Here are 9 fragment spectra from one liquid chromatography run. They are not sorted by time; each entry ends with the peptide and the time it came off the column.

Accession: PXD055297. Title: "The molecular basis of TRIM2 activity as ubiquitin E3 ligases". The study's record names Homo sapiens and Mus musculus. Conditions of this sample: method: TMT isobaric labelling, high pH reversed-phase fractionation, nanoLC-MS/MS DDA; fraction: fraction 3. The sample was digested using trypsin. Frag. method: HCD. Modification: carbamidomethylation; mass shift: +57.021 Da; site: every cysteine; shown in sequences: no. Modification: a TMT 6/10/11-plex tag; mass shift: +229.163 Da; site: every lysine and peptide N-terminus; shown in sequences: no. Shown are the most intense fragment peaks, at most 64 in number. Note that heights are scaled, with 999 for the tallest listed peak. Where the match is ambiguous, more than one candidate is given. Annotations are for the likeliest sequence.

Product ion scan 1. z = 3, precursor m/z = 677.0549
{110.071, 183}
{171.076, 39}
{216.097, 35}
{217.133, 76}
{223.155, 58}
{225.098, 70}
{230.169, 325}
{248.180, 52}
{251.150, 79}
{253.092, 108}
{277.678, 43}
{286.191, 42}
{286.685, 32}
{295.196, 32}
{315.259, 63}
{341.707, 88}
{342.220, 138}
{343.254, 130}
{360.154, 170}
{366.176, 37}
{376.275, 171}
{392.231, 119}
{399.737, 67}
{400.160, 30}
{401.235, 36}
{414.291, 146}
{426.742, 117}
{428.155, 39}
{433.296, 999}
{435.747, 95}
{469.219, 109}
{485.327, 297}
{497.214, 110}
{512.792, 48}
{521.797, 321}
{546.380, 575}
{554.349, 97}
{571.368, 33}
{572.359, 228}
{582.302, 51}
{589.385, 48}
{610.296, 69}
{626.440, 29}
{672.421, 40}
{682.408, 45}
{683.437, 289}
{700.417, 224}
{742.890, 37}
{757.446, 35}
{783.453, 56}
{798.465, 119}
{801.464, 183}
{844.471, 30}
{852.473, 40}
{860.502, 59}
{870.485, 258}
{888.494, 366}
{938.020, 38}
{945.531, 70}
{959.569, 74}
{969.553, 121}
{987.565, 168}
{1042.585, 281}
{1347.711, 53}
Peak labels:
110.071: H immonium
216.097: int. SQ
223.155: int. HL-CO
225.098: int. DH-CO
230.169: intact tag
251.150: int. HL
253.092: int. DH
315.259: a1
342.220: y4^2
343.254: b1
360.154: int. PFD
366.176: int. DHL
376.275: y1
399.737: y5^2
400.160: int. FDH
414.291: b2
433.296: y2
485.327: b3
497.214: int. PFDH
512.792: y7-H2O^2
521.797: y7^2
546.380: y3
554.349: b4-H2O
572.359: b4
610.296: int. PFDHL
672.421: a5
682.408: b5-H2O
683.437: y4
700.417: b5
783.453: b6-H2O
798.465: y5
801.464: b6
860.502: a7
870.485: b7-H2O
888.494: b7
945.531: y6
959.569: a8
969.553: b8-H2O
987.565: b8
1042.585: y7
Likeliest peptide: LAASQTSVPFDHLGK - almost certain
Elution time: 61.9 minutes

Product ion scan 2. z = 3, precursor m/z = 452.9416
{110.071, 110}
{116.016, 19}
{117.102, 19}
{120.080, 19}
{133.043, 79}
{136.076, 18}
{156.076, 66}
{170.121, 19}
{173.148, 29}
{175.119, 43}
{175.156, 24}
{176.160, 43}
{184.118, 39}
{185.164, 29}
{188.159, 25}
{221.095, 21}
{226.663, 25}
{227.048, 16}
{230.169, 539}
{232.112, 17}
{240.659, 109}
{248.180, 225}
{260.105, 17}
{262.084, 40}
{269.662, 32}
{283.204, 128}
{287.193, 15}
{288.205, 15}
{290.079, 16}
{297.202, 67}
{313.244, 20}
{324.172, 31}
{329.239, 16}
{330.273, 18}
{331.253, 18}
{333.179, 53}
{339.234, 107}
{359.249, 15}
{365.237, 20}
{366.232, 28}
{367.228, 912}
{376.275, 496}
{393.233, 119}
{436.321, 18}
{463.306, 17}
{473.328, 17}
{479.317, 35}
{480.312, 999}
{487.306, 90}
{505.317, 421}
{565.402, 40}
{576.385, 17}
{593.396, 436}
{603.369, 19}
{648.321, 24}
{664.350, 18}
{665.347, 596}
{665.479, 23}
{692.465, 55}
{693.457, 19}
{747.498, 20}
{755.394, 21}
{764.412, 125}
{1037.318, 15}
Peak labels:
110.071: H immonium
133.043: C(cam) immonium
184.118: b1^2
230.169: intact tag
232.112: int. VC-CO
240.659: b2^2
260.105: int. VC
262.084: int. CE-CO
290.079: int. CE
297.202: b3^2
324.172: y3-H2O^2
333.179: y3^2
339.234: a1
359.249: y1-NH3
367.228: b1
376.275: y1
480.312: b2
487.306: y2-H2O
505.317: y2
565.402: a3
593.396: b3
648.321: y3-NH3
665.347: y3
692.465: b4
764.412: y4
Likeliest peptide: HLLVCEK - almost certain
Elution time: 38.5 minutes

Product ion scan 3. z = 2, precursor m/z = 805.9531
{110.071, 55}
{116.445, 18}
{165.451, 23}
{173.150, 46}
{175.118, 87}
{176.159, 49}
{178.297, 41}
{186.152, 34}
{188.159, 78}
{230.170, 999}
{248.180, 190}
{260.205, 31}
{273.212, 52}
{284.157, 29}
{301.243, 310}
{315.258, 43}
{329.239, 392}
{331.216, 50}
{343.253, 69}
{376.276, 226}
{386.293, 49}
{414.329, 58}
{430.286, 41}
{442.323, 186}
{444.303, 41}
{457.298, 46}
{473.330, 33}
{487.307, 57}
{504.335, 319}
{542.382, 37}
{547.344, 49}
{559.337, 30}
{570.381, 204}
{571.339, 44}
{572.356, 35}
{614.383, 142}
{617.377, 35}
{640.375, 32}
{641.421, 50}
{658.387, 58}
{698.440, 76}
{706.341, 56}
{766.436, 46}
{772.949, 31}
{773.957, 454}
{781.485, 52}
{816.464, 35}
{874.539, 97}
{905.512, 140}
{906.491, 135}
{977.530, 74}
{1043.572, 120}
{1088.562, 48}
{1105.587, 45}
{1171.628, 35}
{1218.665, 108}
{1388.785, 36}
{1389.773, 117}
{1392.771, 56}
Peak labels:
230.170: intact tag
301.243: a1
329.239: b1
376.276: y1
414.329: a2
442.323: b2
487.307: y2-NH3
504.335: y2
542.382: a3
570.381: b3
641.421: b4
698.440: b5
766.436: y4
773.957: parent-CH4SO^2
906.491: y6-CH4SO
977.530: y7-CH4SO
1043.572: b8-CH4SO
1105.587: y8-CH4SO
1171.628: b9-CH4SO
1218.665: y9-CH4SO
Likeliest peptide: VIQAGM[+15.9949]FDQK - almost certain
Elution time: 52.5 minutes

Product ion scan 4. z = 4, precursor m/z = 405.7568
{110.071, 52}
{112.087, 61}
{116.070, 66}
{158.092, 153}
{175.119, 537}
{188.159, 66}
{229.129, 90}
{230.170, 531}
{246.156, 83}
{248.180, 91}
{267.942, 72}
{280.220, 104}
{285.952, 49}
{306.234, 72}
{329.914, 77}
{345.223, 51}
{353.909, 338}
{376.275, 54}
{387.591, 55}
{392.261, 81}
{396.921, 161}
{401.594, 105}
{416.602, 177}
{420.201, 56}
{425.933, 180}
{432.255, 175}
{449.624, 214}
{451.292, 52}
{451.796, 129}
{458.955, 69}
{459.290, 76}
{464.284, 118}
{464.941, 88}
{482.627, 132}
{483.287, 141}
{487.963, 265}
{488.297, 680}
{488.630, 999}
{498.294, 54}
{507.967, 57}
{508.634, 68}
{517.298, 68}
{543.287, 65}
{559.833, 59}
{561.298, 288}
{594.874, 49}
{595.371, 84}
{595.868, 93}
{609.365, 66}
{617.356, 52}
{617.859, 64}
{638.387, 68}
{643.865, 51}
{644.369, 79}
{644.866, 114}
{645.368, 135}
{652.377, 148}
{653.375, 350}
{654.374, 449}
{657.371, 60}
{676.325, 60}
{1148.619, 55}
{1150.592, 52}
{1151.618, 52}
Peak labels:
112.087: R-NH3 immonium
158.092: y1-NH3
175.119: y1
229.129: y2-NH3
230.170: intact tag
246.156: y2
345.223: y3
353.909: b3^3
396.921: b4^3
425.933: b5^3
432.255: y4
458.955: b6^3
459.290: b6^3 M+1
517.298: y7^2
543.287: y5-H2O
561.298: y5
594.874: b4^2
676.325: y6
Likeliest peptide: KKDESVAR - almost certain
Elution time: 18.2 minutes

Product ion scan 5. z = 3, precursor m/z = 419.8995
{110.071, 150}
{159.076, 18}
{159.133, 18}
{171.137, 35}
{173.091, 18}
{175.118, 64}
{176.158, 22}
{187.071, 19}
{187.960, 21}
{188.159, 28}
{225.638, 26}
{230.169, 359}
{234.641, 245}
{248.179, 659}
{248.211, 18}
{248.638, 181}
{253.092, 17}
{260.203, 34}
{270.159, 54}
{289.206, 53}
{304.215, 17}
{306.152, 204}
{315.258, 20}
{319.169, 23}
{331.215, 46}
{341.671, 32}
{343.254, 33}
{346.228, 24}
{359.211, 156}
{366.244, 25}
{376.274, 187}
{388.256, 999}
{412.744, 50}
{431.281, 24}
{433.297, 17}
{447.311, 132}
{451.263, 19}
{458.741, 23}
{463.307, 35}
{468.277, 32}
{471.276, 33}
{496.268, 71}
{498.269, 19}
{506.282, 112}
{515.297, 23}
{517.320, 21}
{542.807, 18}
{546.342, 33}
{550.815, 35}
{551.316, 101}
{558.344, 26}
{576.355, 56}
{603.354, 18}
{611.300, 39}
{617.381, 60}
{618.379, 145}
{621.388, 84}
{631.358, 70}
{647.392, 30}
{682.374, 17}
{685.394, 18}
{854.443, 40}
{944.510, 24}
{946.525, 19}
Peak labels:
110.071: H immonium
230.169: intact tag
248.638: b2^2
306.152: b3^2
331.215: a1
341.671: b4^2
359.211: b1
376.274: y1
447.311: y2
468.277: a2
496.268: b2
558.344: y3-H2O
576.355: y3
611.300: b3
647.392: y4
Likeliest peptide: EHDAEAK - almost certain
Elution time: 16.3 minutes

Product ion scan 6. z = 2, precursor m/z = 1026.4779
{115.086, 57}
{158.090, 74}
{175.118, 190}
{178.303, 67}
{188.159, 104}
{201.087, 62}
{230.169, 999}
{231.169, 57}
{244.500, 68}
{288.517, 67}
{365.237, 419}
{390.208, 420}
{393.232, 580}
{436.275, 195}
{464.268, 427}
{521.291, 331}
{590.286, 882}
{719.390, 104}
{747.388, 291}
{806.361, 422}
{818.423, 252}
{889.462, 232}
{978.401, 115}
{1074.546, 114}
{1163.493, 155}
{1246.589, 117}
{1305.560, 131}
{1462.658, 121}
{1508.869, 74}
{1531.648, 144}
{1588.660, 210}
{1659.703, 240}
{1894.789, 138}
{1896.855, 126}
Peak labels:
158.090: y1-NH3
175.118: y1
201.087: int. EA
230.169: intact tag
365.237: a1
390.208: y4
393.232: b1
436.275: a2
464.268: b2
521.291: b3
590.286: y6
719.390: a5
747.388: b5
806.361: y8
818.423: b6
889.462: b7
978.401: y10
1074.546: b9
1163.493: y12
1246.589: b11
1305.560: y14
1462.658: b13
1531.648: y16
1588.660: y17
1659.703: y18
Likeliest peptide: YAGPEAAGQGDTDAEAGSR - almost certain
Elution time: 26.4 minutes

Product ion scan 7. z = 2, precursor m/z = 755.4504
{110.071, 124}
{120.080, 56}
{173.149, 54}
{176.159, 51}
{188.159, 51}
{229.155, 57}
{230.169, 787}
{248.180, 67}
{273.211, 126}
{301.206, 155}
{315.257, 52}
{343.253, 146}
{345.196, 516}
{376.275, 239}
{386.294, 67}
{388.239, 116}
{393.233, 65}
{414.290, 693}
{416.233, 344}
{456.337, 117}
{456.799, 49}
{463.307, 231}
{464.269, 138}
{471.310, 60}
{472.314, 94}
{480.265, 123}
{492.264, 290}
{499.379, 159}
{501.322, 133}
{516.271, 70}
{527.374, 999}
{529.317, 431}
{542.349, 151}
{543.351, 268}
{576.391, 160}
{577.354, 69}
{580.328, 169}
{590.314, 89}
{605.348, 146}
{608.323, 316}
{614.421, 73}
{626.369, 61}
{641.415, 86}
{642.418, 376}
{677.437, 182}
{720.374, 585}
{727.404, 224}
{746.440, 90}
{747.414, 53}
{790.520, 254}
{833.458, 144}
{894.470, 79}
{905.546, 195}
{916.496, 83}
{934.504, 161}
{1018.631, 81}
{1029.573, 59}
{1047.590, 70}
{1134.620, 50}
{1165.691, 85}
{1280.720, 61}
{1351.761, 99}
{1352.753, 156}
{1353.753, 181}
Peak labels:
120.080: F immonium
230.169: intact tag
345.196: b1
376.275: y1
463.307: y2
464.269: a2
492.264: b2
576.391: y3
577.354: a3
605.348: b3
677.437: y4
720.374: b4
746.440: parent-H2O^2
790.520: y5
833.458: b5
905.546: y6
916.496: b6-H2O
934.504: b6
1018.631: y7
1029.573: b7-H2O
1047.590: b7
1134.620: b8
1165.691: y8
Likeliest peptide: DFIDLTLSK - almost certain
Elution time: 85.0 minutes

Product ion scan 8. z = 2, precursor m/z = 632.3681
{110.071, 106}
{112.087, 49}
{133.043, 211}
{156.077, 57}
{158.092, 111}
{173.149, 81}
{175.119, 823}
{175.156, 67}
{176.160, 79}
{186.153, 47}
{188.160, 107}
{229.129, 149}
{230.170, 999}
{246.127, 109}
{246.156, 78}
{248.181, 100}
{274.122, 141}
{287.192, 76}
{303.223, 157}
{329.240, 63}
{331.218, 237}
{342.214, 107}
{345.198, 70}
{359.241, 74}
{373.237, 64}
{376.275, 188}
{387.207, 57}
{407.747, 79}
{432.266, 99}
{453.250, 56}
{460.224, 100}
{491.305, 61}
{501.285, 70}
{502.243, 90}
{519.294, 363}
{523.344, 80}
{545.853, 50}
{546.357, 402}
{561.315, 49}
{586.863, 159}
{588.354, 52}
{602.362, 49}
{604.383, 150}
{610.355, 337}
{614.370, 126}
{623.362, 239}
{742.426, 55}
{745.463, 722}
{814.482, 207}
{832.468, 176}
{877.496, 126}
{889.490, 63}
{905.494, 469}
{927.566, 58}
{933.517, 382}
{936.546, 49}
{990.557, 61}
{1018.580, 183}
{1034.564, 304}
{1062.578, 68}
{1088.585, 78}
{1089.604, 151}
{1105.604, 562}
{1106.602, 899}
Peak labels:
112.087: R-NH3 immonium
133.043: C(cam) immonium
158.092: y1-NH3
175.119: y1
229.129: y2-NH3
230.170: intact tag
246.127: int. LC-CO
246.156: y2
274.122: int. LC
303.223: a1
331.218: b1
342.214: y3-NH3
359.241: y3
387.207: int. ILC
432.266: b2
491.305: a3
501.285: b3-H2O
502.243: y4-NH3
519.294: b3
614.370: b4-H2O
623.362: parent-H2O^2
745.463: b5
832.468: y7
877.496: a6
905.494: b6
933.517: y8
1018.580: b7
1089.604: b8
Likeliest peptide: TTSILCLAR - almost certain
Elution time: 60.5 minutes

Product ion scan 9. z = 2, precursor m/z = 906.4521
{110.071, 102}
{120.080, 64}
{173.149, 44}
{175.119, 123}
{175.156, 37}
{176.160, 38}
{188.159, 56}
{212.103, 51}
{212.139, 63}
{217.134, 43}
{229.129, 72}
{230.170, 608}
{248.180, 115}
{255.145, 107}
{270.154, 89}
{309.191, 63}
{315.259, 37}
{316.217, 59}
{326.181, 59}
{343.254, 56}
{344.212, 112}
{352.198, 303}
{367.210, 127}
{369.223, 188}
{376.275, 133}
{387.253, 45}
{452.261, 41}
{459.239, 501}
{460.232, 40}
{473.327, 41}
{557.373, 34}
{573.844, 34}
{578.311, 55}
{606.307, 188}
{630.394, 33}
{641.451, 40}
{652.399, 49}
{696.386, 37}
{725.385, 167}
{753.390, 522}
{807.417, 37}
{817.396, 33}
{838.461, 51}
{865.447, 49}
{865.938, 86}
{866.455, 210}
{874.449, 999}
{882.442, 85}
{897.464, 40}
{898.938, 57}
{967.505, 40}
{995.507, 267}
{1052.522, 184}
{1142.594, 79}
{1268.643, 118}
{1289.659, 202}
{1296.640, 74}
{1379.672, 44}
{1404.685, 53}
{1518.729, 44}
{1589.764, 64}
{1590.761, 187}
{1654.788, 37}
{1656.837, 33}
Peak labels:
120.080: F immonium
175.119: y1
230.170: intact tag
255.145: y2-NH3
316.217: a1
344.212: b1
352.198: y3-NH3
369.223: y3
452.261: y4-CH4SO
459.239: b2
578.311: a3
606.307: b3
696.386: y6-CH4SO
817.396: y7
838.461: a5
866.455: b5
874.449: parent-CH4SO^2
882.442: y8-CH4SO
967.505: a6
995.507: b6
1052.522: b7
1142.594: y10-CH4SO
1268.643: a9
1289.659: y11-CH4SO
1296.640: b9
1379.672: b10-CH4SO
1404.685: y12-CH4SO
Likeliest peptide: NDFFLEGPFM[+15.9949]PPR - almost certain
Elution time: 85.5 minutes